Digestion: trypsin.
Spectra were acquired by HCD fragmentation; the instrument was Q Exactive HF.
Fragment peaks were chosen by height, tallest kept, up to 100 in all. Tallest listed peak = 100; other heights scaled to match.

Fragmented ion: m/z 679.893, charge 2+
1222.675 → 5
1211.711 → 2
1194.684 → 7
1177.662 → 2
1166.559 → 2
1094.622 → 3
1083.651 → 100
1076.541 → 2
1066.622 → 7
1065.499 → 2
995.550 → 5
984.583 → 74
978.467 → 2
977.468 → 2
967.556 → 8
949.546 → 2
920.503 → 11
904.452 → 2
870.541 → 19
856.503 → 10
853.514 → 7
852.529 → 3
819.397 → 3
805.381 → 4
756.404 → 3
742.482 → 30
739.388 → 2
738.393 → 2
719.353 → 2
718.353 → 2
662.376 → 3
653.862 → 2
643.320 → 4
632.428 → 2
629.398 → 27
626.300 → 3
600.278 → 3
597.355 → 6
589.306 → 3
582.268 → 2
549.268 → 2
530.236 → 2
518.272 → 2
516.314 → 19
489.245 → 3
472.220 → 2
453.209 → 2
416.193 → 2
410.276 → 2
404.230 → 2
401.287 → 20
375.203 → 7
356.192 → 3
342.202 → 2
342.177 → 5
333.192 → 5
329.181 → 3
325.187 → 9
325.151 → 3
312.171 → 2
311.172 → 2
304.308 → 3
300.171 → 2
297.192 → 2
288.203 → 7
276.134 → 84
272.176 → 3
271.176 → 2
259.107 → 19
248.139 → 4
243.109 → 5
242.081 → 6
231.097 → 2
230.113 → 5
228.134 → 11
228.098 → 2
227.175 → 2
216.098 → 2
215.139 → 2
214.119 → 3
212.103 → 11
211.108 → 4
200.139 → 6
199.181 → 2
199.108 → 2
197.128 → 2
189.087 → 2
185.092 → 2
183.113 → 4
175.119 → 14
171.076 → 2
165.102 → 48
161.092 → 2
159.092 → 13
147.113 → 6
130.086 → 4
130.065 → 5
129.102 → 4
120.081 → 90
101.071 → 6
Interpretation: FQVNQLLDILR
ID confidence: 99%
Lower-ranked matches: -
Mods: none | Matched intensity: 70% | Cleavages seen: 10 of 10 | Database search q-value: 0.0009 | Residues whose order the peaks leave open: none
Assigned peaks: y1 (175.119) | y2 (288.203) | y3 (401.287) | y4 (516.314) | y5 (629.398) | y6 (742.482) | y7 (870.541) | y8 (984.583) | y9 (1083.651) | y10 (1211.711) | b2 (276.134) | b3 (375.203) | b4 (489.245) | y2-NH3 (271.176) | y7-H2O (852.529) | y7-NH3 (853.514) | y8-NH3 (967.556) | y9-NH3 (1066.622) | y10-NH3 (1194.684) | y10-H2O(2+) (597.355) | b2-NH3 (259.107) | b4-NH3 (472.220) | b5-NH3 (600.278) | a2 (248.139) | internal LL-CO (199.181) | internal QV-CO (200.139) | internal VN (214.119) | internal LL (227.175) | internal QV (228.134) | internal NQ (243.109) | internal QVN (342.177) | internal LLD (342.202) | internal NQL (356.192) | imm. Q (101.071) | imm. F (120.081)